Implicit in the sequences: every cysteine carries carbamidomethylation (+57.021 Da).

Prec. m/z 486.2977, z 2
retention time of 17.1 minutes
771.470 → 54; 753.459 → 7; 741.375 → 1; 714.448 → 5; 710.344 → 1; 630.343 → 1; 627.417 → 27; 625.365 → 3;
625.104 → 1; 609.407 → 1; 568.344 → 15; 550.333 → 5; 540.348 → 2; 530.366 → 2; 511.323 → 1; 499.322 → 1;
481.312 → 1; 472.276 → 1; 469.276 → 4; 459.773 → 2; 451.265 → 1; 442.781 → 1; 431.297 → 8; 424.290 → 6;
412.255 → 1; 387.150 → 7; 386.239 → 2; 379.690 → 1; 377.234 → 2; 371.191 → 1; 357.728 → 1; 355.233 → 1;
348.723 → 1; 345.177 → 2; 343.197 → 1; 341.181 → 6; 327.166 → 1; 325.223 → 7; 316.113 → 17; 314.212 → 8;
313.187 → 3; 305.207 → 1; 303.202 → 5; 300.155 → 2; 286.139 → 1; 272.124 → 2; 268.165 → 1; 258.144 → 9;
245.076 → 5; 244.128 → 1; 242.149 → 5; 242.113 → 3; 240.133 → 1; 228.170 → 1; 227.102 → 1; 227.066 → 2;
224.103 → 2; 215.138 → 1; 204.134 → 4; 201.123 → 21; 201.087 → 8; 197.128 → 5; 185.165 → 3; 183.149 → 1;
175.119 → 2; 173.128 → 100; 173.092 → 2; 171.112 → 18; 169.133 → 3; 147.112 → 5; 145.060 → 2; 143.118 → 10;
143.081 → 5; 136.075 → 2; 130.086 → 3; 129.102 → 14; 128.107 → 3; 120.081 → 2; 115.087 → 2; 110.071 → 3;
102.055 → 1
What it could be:
* SIGSPVKVGK (prob. 0.99)
Chemical formula: C43H78N12O13 | Explained intensity: 73% | Bond coverage: 9 of 9 | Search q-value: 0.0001 | From protein: Protein disulfide-isomerase TMX3 (TMX3, Q96JJ7) | Observed mass: 970.581 Da | Order taken from the database: none
Peak assignments: y1-H2O (129.102) | y1-NH3 (130.086) | int IG-CO (143.118) | int GS (145.060) | y1 (147.112) | int PV-CO (169.133) | int IG (171.112) | a2 (173.128) | int PV (197.128) | b2 (201.123) | y2 (204.134) | int GSP-H2O (224.103) | int VK (228.170) | b3-H2O (240.133) | int GSP (242.113) | b3 (258.144) | y3 (303.202) | y6^2 (314.212) | int PVK (325.223) | b4-H2O (327.166) | int GSPV (341.181) | b4 (345.177) | y7-H2O^2 (348.723) | y7^2 (357.728) | y8-H2O^2 (377.234) | y8^2 (386.239) | int SPVK (412.255) | int PVKV (424.290) | y4 (431.297) | y9^2 (442.781) | int PVKVG (481.312) | y5 (530.366) | y6 (627.417) | y7 (714.448) | y8-H2O (753.459) | y8 (771.470)

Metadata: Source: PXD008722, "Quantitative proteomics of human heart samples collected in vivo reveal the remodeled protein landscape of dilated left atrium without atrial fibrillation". Derived from Homo sapiens. Protease used: trypsin. Instrument: Q Exactive; fragmentation: HCD.